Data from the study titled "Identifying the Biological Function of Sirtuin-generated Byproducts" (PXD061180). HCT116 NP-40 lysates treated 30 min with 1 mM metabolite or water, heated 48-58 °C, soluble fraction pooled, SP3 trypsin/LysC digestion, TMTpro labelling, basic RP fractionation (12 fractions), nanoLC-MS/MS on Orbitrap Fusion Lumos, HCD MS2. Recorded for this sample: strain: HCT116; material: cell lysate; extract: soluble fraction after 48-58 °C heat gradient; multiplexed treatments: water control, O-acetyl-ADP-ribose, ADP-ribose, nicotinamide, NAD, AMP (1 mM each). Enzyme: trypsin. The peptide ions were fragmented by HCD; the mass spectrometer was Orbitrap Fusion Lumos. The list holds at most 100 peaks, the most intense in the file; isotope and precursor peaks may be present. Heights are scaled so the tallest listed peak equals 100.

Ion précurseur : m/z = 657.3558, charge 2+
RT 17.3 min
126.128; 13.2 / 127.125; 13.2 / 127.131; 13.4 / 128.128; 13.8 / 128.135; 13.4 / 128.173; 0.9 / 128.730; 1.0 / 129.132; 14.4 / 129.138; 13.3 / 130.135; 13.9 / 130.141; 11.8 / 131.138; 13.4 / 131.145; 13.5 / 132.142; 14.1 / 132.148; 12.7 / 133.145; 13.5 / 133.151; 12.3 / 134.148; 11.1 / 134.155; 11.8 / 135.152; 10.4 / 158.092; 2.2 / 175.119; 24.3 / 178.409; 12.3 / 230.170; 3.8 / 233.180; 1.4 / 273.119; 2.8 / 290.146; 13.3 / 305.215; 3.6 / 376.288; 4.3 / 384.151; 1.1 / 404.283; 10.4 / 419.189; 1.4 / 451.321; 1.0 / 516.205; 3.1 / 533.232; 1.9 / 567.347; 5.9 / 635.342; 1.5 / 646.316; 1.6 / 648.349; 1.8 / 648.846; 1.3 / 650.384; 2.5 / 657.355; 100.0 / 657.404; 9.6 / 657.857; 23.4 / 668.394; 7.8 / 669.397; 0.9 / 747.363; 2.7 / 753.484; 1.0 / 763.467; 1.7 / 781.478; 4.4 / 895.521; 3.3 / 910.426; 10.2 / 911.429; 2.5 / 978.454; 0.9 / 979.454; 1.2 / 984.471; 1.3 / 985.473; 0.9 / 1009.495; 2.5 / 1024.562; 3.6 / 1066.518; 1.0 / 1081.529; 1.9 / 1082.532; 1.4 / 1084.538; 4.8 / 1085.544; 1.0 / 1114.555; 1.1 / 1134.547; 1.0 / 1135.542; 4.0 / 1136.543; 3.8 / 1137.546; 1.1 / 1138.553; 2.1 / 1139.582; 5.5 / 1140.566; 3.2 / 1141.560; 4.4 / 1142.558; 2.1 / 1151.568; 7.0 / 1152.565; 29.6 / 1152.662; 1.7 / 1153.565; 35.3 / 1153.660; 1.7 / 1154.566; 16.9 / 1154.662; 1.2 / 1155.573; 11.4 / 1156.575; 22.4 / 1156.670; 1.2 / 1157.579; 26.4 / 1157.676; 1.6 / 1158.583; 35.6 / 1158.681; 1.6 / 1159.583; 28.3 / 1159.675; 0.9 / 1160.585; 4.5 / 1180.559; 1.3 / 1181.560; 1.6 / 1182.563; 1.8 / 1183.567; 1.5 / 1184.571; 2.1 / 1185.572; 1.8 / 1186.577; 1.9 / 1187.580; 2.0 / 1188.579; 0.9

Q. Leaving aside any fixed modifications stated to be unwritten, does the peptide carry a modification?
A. Yes, it is modified: a TMTpro tag on the N-terminus.

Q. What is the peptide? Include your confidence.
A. [+304.2071]-VYTLNEDR, 0.99

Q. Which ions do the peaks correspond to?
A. 175.119 = y1 | 290.146 = y2 | 419.189 = y3 | 533.232 = y4 | 646.316 = y5 | 747.363 = y6 | 910.426 = y7 | 404.283 = b1 | 567.347 = b2 | 668.394 = b3 | 781.478 = b4 | 895.521 = b5 | 1024.562 = b6 | 1139.582 = b7 | 158.092 = y1-NH3 | 273.119 = y2-NH3 | 516.205 = y4-NH3 | 650.384 = b3-H2O | 763.467 = b4-H2O | 376.288 = a1 | 753.484 = a4 | 648.349 = parent-H2O^2 | 657.355 = parent^2 | 305.215 = intact tag | 126.128 = tag reporter | 127.125 = tag reporter | 127.131 = tag reporter | 128.128 = tag reporter | 128.135 = tag reporter | 129.132 = tag reporter | 129.138 = tag reporter | 130.135 = tag reporter | 130.141 = tag reporter | 131.138 = tag reporter | 131.145 = tag reporter | 132.142 = tag reporter | 132.148 = tag reporter | 133.145 = tag reporter | 133.151 = tag reporter | 134.148 = tag reporter | 134.155 = tag reporter | 135.152 = tag reporter | 648.846 = parent-H2O^2 13C | 657.857 = parent^2 13C | 669.397 = b3 13C | 911.429 = y7 13C

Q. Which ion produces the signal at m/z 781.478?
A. Assignment for m/z 781.478: b4, i.e. the first 4 residues (VYTL), charge 1+.

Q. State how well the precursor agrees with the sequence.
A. The calculated m/z comes out at 657.3547, for an error of +1.7 ppm.